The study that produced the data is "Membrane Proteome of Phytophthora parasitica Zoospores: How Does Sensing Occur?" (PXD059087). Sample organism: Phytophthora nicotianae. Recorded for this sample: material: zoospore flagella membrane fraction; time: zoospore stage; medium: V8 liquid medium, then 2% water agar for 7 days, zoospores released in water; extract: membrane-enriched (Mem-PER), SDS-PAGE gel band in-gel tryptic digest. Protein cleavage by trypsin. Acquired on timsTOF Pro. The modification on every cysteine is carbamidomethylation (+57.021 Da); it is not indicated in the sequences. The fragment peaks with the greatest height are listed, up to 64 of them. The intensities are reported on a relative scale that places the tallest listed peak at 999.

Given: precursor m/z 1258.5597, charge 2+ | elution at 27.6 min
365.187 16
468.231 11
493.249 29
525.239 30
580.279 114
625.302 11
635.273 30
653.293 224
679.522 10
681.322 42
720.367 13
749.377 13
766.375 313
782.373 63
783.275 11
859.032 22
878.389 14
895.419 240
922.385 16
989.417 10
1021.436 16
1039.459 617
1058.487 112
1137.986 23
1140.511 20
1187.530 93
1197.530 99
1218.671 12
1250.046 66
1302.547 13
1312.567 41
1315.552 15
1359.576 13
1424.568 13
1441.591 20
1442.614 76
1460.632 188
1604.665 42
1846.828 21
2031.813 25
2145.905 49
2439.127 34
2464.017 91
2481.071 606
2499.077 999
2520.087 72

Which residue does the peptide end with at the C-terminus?
Lysine (K)

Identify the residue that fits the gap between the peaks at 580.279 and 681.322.
Delta = 101.043; match: threonine (T) (residue mass 101.048).

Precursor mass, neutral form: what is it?
That works out to 2515.105 Da: (m/z − 1.00728) × 2.

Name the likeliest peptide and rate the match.
QLQDGQIEYEDGTPCTTSQM[Oxidation]AK
Probability: 0.99

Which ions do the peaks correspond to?
365.187 = y3 +M[Oxidation]AK, 493.249 = y4 +Q, 580.279 = y5 +S, 681.322 = y6 +T, 782.373 = y7 +T, 1039.459 = y9 +PC, 1140.511 = y10 +T, 1197.530 = y11 +G, 1312.567 = y12 +D, 1441.591 = y13 +E, 1604.665 = y14 +Y, 1137.986 = y20²⁺, 1021.436 = y9-H2O, 1424.568 = y13-NH3, 525.239 = b5-NH3, 653.293 = b6-NH3, 766.375 = b7-NH3, 895.419 = b8-NH3, 1058.487 = b9-NH3, 1187.530 = b10-NH3, 1302.547 = b11-NH3, 1359.576 = b12-NH3, 1460.632 = b13-NH3, 1250.046 = parent-NH3²⁺

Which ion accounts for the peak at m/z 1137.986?
m/z 1137.986 = y20²⁺; the last 20 residues (QDGQIEYEDGTPCTTSQMAK), charge 2+.

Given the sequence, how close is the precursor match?
The error is +8.2 ppm, given a calculated m/z of 1258.5494.